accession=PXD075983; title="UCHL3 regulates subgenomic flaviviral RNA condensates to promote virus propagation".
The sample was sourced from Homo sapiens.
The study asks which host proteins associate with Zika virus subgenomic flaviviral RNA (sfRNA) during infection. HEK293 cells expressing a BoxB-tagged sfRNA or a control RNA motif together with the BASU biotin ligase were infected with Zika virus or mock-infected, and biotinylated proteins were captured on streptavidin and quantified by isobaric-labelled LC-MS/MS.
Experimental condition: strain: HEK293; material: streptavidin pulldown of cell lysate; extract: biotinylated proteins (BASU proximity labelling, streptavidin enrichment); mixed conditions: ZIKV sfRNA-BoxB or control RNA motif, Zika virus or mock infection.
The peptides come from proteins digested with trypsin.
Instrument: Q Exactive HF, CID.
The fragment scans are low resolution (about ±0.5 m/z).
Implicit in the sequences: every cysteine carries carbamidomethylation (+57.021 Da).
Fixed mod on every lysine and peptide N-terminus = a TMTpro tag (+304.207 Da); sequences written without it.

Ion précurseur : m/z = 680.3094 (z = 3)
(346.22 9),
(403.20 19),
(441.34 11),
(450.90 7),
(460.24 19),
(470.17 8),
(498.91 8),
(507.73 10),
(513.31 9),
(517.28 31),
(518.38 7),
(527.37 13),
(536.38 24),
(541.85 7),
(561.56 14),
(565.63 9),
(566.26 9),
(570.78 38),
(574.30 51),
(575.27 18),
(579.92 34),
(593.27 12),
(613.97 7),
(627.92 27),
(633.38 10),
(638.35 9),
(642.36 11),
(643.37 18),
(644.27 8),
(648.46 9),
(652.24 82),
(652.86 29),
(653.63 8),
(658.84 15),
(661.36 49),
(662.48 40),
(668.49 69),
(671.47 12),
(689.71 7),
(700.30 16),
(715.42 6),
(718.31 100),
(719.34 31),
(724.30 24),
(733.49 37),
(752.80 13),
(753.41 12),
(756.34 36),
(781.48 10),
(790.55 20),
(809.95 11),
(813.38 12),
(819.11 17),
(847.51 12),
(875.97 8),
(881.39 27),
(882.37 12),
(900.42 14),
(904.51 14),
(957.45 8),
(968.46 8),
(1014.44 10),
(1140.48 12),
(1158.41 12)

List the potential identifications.
GGSSYGSGGGSYGSGGGGGGGR
Est. probability: 99%
Other candidates: none close

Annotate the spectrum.
718.31 y10+, 652.24 b12-H2O++, 574.30 y8+, 661.36 y9+ or b12++, 733.49 b14++, 756.34 b5+, 579.92 b11++, 517.28 y7+, 719.34 y10+ isotope, 881.39 y11+, 724.30 y18++ or b14-H2O++, 790.55 b16++, 403.20 y5+, 460.24 y6+, 819.11 b17++, 700.30 y10-H2O+, 900.42 b7+, 904.51 b20++, 752.80 b15-H2O++, 813.38 b6+, 882.37 y11+ isotope, 593.27 b4+, 847.51 b18++, 809.95 b17-H2O++, 441.34 y11++, 642.36 y17++, 781.48 b16-H2O++, 1014.44 b9+, 633.38 y17-H2O++, 346.22 y4+, 513.31 y13++, 875.97 b19++, 968.46 y12+, 957.45 b8+, 450.90 b7++, 689.71 b13++, 518.38 y7+ isotope, 541.85 y14++, 613.97 y16++

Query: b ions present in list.
b4, b5, b6, b7, b8, b9, b11, b13, b14, b16, b17, b18, b19 and b20.